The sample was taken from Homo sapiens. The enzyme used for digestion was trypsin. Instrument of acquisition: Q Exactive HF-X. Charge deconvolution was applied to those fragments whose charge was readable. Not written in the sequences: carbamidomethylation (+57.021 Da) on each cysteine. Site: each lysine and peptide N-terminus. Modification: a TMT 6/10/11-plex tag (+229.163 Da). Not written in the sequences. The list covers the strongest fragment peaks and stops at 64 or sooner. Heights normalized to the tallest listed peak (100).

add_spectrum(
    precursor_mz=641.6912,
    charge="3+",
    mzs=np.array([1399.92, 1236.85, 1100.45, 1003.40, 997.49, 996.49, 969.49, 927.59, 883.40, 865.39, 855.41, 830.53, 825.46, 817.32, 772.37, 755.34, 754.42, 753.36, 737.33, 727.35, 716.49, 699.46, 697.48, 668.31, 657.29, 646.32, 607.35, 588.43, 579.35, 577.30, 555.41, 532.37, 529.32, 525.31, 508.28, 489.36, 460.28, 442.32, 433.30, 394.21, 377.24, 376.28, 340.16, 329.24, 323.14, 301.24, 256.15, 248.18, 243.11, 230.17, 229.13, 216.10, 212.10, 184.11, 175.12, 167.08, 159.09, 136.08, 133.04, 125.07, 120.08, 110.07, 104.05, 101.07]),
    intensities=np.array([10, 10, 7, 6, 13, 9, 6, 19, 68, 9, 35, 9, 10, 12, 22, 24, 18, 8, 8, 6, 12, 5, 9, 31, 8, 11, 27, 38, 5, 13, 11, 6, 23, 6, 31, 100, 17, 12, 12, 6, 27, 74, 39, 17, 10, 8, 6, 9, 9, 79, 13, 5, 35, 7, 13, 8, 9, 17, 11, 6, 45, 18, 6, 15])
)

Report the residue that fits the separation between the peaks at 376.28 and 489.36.
The step is 113.08; leucine or isoleucine (L/I) has residue mass 113.08 and matches it.

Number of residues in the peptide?
Number of residues: 12.

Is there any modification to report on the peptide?
No, none.

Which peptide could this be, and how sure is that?
FMCSQLPNQVLK (99%)

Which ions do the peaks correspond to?
m/z 101.07: imm. Q
m/z 104.05: imm. M
m/z 120.08: imm. F
m/z 133.04: imm. C(cam)
m/z 184.11: PN-CO internal
m/z 212.10: PN internal
m/z 216.10: SQ internal
m/z 230.17: cleaved tag
m/z 243.11: NQ internal
m/z 340.16: PNQ internal
m/z 376.28: y(1)
m/z 377.24: b(1)
m/z 489.36: y(2)
m/z 508.28: b(2)
m/z 588.43: y(3)
m/z 668.31: b(3)
m/z 699.46: y(4)-NH3
m/z 716.49: y(4)
m/z 727.35: a(4)
m/z 737.33: b(4)-H2O
m/z 755.34: b(4)
m/z 830.53: y(5)
m/z 855.41: a(5)
m/z 865.39: b(5)-H2O
m/z 883.40: b(5)
m/z 927.59: y(6)
m/z 996.49: b(6)

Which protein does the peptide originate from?
EH domain-containing protein 4 (EHD4, Q9H223), residues 139 to 150.